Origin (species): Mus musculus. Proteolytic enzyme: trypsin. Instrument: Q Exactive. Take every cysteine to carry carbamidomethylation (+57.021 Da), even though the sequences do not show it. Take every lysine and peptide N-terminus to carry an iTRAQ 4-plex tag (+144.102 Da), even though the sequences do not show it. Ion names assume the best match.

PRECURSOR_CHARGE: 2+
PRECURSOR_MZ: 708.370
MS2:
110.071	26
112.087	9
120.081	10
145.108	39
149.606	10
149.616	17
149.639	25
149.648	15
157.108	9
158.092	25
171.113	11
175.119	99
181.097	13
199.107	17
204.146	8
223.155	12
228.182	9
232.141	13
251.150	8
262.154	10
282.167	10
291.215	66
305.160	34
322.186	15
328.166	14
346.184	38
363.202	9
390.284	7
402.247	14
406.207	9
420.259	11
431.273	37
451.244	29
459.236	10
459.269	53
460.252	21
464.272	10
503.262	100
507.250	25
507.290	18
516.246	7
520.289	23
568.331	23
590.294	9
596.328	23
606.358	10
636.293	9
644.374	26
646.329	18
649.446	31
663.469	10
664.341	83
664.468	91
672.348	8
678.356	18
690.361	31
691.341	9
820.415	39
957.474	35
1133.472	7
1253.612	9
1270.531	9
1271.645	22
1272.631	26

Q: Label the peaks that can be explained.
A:
175.12 y1+
459.27 b3+
145.11 cleaved tag
820.42 y8+
346.18 b2+
431.27 a3+
957.47 y9+
110.07 imm. H
507.25 y5+
158.09 y1-NH3+
568.33 a4+
596.33 b4+
322.19 int(HIA)
232.14 b1+
636.29 y6+
112.09 imm. R-NH3
157.11 y1-H2O+
204.15 a1+

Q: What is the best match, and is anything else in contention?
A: SNLHIAESTSGR - 0.98

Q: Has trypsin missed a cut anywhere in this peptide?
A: It has none.

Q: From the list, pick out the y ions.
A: y1, y5, y6, y8 and y9.

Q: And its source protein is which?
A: Large ribosomal subunit protein uL22m (Mrpl22, Q8BU88), residues 132 to 143.